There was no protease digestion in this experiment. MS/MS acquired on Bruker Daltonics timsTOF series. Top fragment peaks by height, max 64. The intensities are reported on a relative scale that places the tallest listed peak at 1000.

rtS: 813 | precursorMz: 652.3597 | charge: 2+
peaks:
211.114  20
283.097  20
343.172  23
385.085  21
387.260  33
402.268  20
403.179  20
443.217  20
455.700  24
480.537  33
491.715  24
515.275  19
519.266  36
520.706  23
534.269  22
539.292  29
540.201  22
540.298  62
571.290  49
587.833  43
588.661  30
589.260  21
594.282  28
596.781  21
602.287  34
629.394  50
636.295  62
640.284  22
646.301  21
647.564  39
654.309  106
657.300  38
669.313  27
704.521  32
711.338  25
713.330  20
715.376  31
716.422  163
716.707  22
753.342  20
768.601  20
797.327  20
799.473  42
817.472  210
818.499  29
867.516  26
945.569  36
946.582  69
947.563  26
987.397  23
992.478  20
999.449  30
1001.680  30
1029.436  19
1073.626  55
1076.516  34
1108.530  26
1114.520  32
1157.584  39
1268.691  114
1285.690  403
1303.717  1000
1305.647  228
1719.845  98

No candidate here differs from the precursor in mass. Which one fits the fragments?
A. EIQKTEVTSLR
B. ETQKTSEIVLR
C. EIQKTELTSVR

Answer: B (ETQKTSEIVLR).

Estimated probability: 0.99
Explained peaks:
| m/z | ion |
|---|---|
| 387.26 | y3 |
| 629.39 | y5 |
| 716.42 | y6 |
| 817.47 | y7 |
| 945.57 | y8 |
| 1073.63 | y9 |
| 587.83 | y10²⁺ |
| 799.47 | y7-H2O |
| 1303.72 | precursor |